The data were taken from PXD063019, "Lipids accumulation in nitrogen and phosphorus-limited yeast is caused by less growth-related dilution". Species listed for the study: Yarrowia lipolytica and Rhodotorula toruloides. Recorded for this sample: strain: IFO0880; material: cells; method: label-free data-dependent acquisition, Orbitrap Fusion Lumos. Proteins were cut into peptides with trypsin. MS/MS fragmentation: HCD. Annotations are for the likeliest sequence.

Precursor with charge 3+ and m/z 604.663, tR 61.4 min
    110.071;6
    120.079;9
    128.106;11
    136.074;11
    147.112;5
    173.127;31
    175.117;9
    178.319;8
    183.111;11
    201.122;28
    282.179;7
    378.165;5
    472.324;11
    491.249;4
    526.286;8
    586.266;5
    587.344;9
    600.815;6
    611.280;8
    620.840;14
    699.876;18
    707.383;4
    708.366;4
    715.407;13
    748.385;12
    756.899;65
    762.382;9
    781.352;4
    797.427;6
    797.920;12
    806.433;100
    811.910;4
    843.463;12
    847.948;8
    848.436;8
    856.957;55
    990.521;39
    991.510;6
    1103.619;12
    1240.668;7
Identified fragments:
mz,ion
175.117,y1 +R
472.324,y4 +AIL
587.344,y5 +D
715.407,y6 +Q
843.463,y7 +Q
990.521,y8 +F
1103.619,y9 +L
1240.668,y10 +H
620.840,y10^2
699.876,y12^2 +GT
756.899,y13^2 +N
806.433,y14^2 +V
856.957,y15^2 +T
201.122,b2 +VT
748.385,y13-NH3^2
797.427,y14-H2O^2
797.920,y14-NH3^2
847.948,y15-H2O^2
848.436,y15-NH3^2
183.111,b2-H2O
282.179,b3-H2O
173.127,a2
110.071,imm H
120.079,imm F
Top hit: VTVNGTHLFQQDAILR - 99%
PTMs: none; Explained intensity: 83%; Bond coverage: 12 of 15; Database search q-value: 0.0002; Protein match: glutathione transferase (FGENESH: predicted gene_4.136, A0A0K3C9R2); Protein positions: 62-77; Species: Rhodotorula toruloides